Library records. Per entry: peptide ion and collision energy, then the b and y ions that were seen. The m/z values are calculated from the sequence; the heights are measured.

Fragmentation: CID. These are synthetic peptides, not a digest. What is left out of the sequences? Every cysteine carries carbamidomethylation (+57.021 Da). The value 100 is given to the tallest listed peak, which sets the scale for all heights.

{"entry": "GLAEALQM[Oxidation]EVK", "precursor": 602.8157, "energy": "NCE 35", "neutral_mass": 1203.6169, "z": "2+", "mz": [171.113, 242.150, 246.181, 371.193, 375.224, 382.205, 417.723, 442.230, 482.244, 517.763, 522.259, 555.314, 574.305, 650.318, 683.372, 763.402, 830.408, 834.439, 959.450, 963.482, 1034.519, 1058.519], "I": [1, 9, 9, 14, 12, 1, 2, 19, 11, 65, 34, 44, 3, 62, 19, 61, 13, 58, 16, 24, 12, 100], "annotation": ["b2", "b3", "y2", "b4", "y3", "y6^2", "y7^2", "b5", "y8^2", "y9^2", "y4", "b6", "y10^2", "y5", "b7", "y6", "b8", "y7", "b9", "y8", "y9", "b10"]}

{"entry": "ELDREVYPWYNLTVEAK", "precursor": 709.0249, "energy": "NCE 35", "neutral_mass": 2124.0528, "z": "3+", "mz": [218.150, 223.634, 243.134, 274.158, 322.156, 347.193, 358.161, 371.690, 446.261, 453.222, 469.253, 501.748, 514.262, 547.309, 562.293, 594.788, 610.819, 660.393, 676.320, 692.351, 733.341, 742.373, 774.436, 789.883, 806.406, 840.407, 884.457, 889.941, 905.436, 937.499, 954.462, 989.981, 998.512, 1002.489, 1123.578, 1188.568, 1220.631, 1351.632, 1383.694, 1465.675], "I": [2, 1, 1, 1, 1, 2, 1, 1, 4, 5, 4, 7, 1, 14, 3, 14, 100, 8, 10, 20, 5, 12, 18, 13, 1, 4, 1, 4, 34, 18, 5, 3, 1, 1, 4, 3, 11, 1, 1, 1], "annotation": ["y2", "y4^2", "b2", "y5^2", "b5^2", "y3", "b3", "b6^2", "y4", "b7^2", "y8^2", "b8^2", "b4", "y5", "y9^2", "b9^2", "y10^2", "y6", "b10^2", "y11^2", "b11^2", "b6", "y7", "b12^2", "y13^2", "b13^2", "y14^2", "b14^2", "b7", "y8", "b15^2", "b16^2", "y16^2", "b8", "y9", "b9", "y10", "b10", "y11", "b11"]}

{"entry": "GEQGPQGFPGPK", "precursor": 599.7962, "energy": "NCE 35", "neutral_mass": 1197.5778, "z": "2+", "mz": [187.071, 244.166, 301.187, 315.130, 372.151, 398.240, 414.224, 442.735, 469.204, 506.764, 545.308, 571.285, 597.263, 602.330, 654.284, 730.388, 801.353, 827.441, 884.462, 898.405, 955.427, 1012.521, 1052.480], "I": [6, 6, 5, 13, 21, 100, 8, 3, 2, 99, 14, 3, 1, 4, 5, 2, 44, 57, 81, 4, 3, 5, 1], "annotation": ["b2", "y2", "y3", "b3", "b4", "y4", "y8^2", "y9^2", "b5", "y10^2", "y5", "y11^2", "b6", "y6", "b7", "y7", "b8", "y8", "y9", "b9", "b10", "y10", "b11"]}

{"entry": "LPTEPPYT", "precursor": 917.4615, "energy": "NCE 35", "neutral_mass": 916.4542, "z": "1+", "mz": [283.129, 312.192, 380.182, 441.234, 477.234, 538.287, 606.277, 635.340, 707.325, 798.403, 804.377], "I": [1, 1, 6, 2, 100, 2, 2, 1, 1, 18, 5], "annotation": ["y2", "b3", "y3", "b4", "y4", "b5", "y5", "b6", "y6", "b7", "y7"]}

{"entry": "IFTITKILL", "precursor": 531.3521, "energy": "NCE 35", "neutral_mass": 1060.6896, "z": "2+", "mz": [243.686, 245.186, 261.160, 294.210, 352.721, 358.270, 362.207, 401.276, 409.263, 465.805, 475.292, 486.365, 576.339, 587.413, 700.497, 704.434, 801.544, 817.518, 930.602, 948.613], "I": [1, 27, 38, 1, 1, 3, 14, 5, 6, 48, 16, 13, 4, 24, 14, 5, 100, 52, 27, 6], "annotation": ["y4^2", "y2", "b2", "y5^2", "b6^2", "y3", "b3", "y7^2", "b7^2", "b8^2", "b4", "y4", "b5", "y5", "y6", "b6", "y7", "b7", "b8", "y8"]}

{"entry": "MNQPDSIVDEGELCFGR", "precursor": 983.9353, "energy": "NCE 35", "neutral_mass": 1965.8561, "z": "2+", "mz": [374.149, 379.209, 471.202, 484.219, 539.240, 586.229, 591.266, 652.324, 673.261, 691.324, 781.366, 786.345, 797.364, 838.388, 885.413, 918.415, 967.430, 1000.440, 1082.457, 1129.483, 1181.526, 1186.505, 1294.610, 1315.547, 1381.642, 1428.631, 1496.669, 1588.662, 1593.721, 1721.780, 1735.730, 1792.752, 1835.823], "I": [14, 12, 1, 1, 35, 5, 1, 30, 4, 1, 9, 18, 22, 51, 19, 6, 41, 8, 93, 11, 100, 2, 16, 8, 20, 11, 5, 6, 90, 1, 3, 1, 1], "annotation": ["b3", "y3", "b4", "y8^2", "y4", "b5", "y10^2", "y5", "b6", "y12^2", "y6", "b7", "y14^2", "y7", "b8", "y16^2", "y8", "b9", "y9", "b10", "y10", "b11", "y11", "b12", "y12", "b13", "y13", "b14", "y14", "y15", "b15", "b16", "y16"]}

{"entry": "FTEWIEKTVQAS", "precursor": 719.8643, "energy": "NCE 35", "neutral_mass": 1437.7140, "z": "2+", "mz": [249.123, 305.146, 317.182, 378.166, 404.214, 438.245, 467.737, 505.262, 518.261, 531.285, 564.245, 567.795, 595.806, 631.824, 633.357, 646.330, 667.343, 677.329, 762.399, 806.372, 875.483, 934.467, 1035.515, 1061.563, 1134.583, 1190.605, 1262.642, 1291.653, 1333.679], "I": [4, 14, 1, 7, 3, 1, 1, 4, 3, 3, 21, 9, 7, 78, 27, 4, 100, 31, 55, 27, 39, 11, 17, 19, 53, 7, 24, 1, 1], "annotation": ["b2", "y3", "y6^2", "b3", "y4", "y8^2", "b7^2", "y5", "b8^2", "y9^2", "b4", "b9^2", "y10^2", "b10^2", "y6", "y11^2", "b11^2", "b5", "y7", "b6", "y8", "b7", "b8", "y9", "b9", "y10", "b10", "y11", "b11"]}

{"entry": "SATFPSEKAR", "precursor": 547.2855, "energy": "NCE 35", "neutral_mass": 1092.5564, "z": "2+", "mz": [159.076, 175.119, 246.156, 260.124, 295.666, 344.193, 374.251, 407.193, 417.727, 424.711, 460.230, 468.251, 503.294, 503.769, 504.245, 590.326, 591.277, 687.378, 720.320, 834.447, 848.415, 919.452, 935.495], "I": [1, 2, 3, 11, 1, 25, 8, 2, 29, 2, 5, 32, 10, 10, 8, 7, 4, 100, 3, 14, 2, 3, 7], "annotation": ["b2", "y1", "y2", "b3", "y5^2", "y6^2", "y3", "b4", "y7^2", "b8^2", "b9^2", "y8^2", "y4", "y9^2", "b5", "y5", "b6", "y6", "b7", "y7", "b8", "b9", "y8"]}

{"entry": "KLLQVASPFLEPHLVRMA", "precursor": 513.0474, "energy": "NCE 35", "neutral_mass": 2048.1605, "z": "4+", "mz": [178.139, 189.102, 221.095, 242.168, 242.186, 275.158, 291.702, 295.178, 327.221, 355.270, 363.708, 370.737, 377.197, 404.890, 419.263, 437.241, 476.265, 476.755, 483.329, 487.614, 489.931, 492.797, 525.308, 533.297, 549.340, 558.331, 565.640, 582.397, 589.349, 603.334, 606.832, 610.365, 613.861, 653.434, 655.358, 698.874, 726.408, 730.917, 734.392, 740.466, 783.927, 787.459, 823.461, 837.519, 847.956, 904.498, 952.503, 980.564, 984.588, 1065.587, 1097.672, 1212.656, 1309.708], "I": [1, 1, 1, 2, 2, 1, 3, 1, 18, 3, 1, 17, 1, 1, 1, 100, 5, 2, 16, 2, 4, 2, 1, 8, 1, 1, 3, 17, 4, 1, 9, 2, 2, 14, 91, 66, 4, 1, 8, 21, 1, 1, 1, 1, 1, 1, 1, 1, 1, 1, 1, 1, 1], "annotation": ["b3^2", "y3^2", "y2", "b4^2", "b2", "y7^3", "b5^2", "y5^2", "b6^2", "b3", "y6^2", "b7^2", "y3", "y10^3", "b8^2", "y11^3", "y4", "y8^2", "b4", "b13^3", "y13^3", "b9^2", "b14^3", "y9^2", "b10^2", "b15^3", "y15^3", "b5", "y5", "y16^3", "y10^2", "b16^3", "b11^2", "b6", "y11^2", "y12^2", "y6", "b13^2", "y13^2", "b7", "y14^2", "b14^2", "y7", "b8", "y15^2", "y16^2", "y8", "b17^2", "b9", "y9", "b10", "y10", "y11"]}

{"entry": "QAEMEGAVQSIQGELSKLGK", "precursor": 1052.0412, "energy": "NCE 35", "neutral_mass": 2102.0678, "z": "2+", "mz": [317.218, 329.146, 445.313, 460.186, 532.345, 589.229, 644.367, 645.429, 646.250, 693.901, 717.287, 729.420, 757.930, 774.472, 816.356, 822.452, 831.493, 887.972, 893.936, 944.414, 952.493, 959.552, 978.988, 1031.446, 1072.636, 1144.530, 1159.668, 1287.727, 1329.610, 1386.795, 1457.832, 1458.653, 1514.854, 1571.737, 1643.896, 1658.769, 1774.937, 1786.864, 1903.979, 1956.969, 1975.016], "I": [11, 5, 3, 1, 28, 15, 5, 36, 11, 4, 17, 8, 59, 14, 27, 28, 81, 76, 20, 28, 51, 85, 43, 8, 31, 16, 100, 81, 4, 48, 19, 21, 45, 21, 10, 8, 5, 6, 4, 1, 2], "annotation": ["y3", "b3", "y4", "b4", "y5", "b5", "y12^2", "y6", "b6", "y13^2", "b7", "y14^2", "y15^2", "y7", "b8", "y16^2", "y8", "y17^2", "b17^2", "b9", "y18^2", "y9", "b19^2", "b10", "y10", "b11", "y11", "y12", "b13", "y13", "y14", "b14", "y15", "b15", "y16", "b16", "y17", "b17", "y18", "b19", "y19"]}

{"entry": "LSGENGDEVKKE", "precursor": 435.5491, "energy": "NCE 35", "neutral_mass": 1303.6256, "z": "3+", "mz": [138.581, 148.060, 201.123, 252.163, 258.145, 276.155, 374.198, 387.187, 402.709, 404.250, 459.730, 501.230, 503.319, 515.246, 524.251, 552.762, 579.293, 596.278, 632.361, 673.279, 747.388, 802.321, 804.410, 901.390, 918.453, 1029.485, 1047.495], "I": [1, 1, 8, 1, 1, 1, 1, 1, 1, 1, 5, 1, 1, 1, 1, 100, 1, 85, 1, 1, 1, 1, 1, 1, 1, 1, 1], "annotation": ["y2^2", "y1", "b2", "y4^2", "b3", "y2", "y6^2", "b4", "y7^2", "y3", "y8^2", "b5", "y4", "b10^2", "y9^2", "y10^2", "b11^2", "y11^2", "y5", "b7", "y6", "b8", "y7", "b9", "y8", "b10", "y9"]}

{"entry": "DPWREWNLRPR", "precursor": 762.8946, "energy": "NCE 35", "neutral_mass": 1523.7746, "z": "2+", "mz": [213.087, 272.172, 399.166, 421.243, 428.273, 485.764, 492.720, 541.357, 549.262, 555.267, 563.815, 627.312, 655.400, 656.855, 675.839, 705.381, 841.479, 870.389, 970.522, 984.432, 1097.516, 1126.623, 1253.617, 1350.670], "I": [1, 1, 1, 1, 1, 1, 1, 1, 1, 1, 1, 9, 1, 4, 5, 100, 1, 1, 1, 1, 1, 1, 1, 1], "annotation": ["b2", "y2", "b3", "y6^2", "y3", "y7^2", "b7^2", "y4", "b8^2", "b4", "y8^2", "b9^2", "y5", "y9^2", "b10^2", "y10^2", "y6", "b6", "y7", "b7", "b8", "y8", "b9", "b10"]}

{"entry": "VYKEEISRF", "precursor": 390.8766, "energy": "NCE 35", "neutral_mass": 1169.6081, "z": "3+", "mz": [166.086, 196.121, 205.113, 260.642, 261.655, 263.139, 322.187, 325.163, 326.177, 381.705, 390.698, 391.234, 409.219, 425.221, 454.745, 503.272, 520.277, 522.303, 536.277, 649.319, 651.346, 762.403, 780.389, 849.435, 908.484], "I": [1, 1, 1, 1, 1, 3, 1, 2, 1, 2, 1, 1, 13, 1, 37, 1, 1, 3, 100, 2, 1, 1, 3, 1, 1], "annotation": ["y1", "b3^2", "y3^2", "b4^2", "y4^2", "b2", "y2", "b5^2", "y5^2", "b6^2", "y6^2", "b3", "y3", "b7^2", "y7^2", "b8^2", "b4", "y4", "y8^2", "b5", "y5", "b6", "y6", "b7", "y7"]}

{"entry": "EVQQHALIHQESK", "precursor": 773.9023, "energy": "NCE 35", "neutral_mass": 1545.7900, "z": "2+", "mz": [229.118, 234.145, 347.169, 357.177, 363.187, 460.253, 485.235, 491.246, 531.788, 592.812, 595.817, 622.294, 628.305, 657.333, 659.847, 693.331, 700.849, 709.381, 741.389, 806.416, 854.473, 919.500, 925.510, 1056.558, 1062.569, 1184.617, 1190.628, 1313.660, 1318.686, 1400.692], "I": [1, 7, 1, 5, 7, 1, 77, 21, 7, 8, 7, 20, 100, 45, 15, 36, 51, 41, 47, 39, 48, 70, 64, 36, 50, 14, 11, 15, 2, 1], "annotation": ["b2", "y2", "b6^2", "b3", "y3", "b8^2", "b4", "y4", "y9^2", "b10^2", "y10^2", "b5", "y5", "b11^2", "y11^2", "b6", "b12^2", "y12^2", "y6", "b7", "y7", "b8", "y8", "b9", "y9", "b10", "y10", "b11", "y11", "b12"]}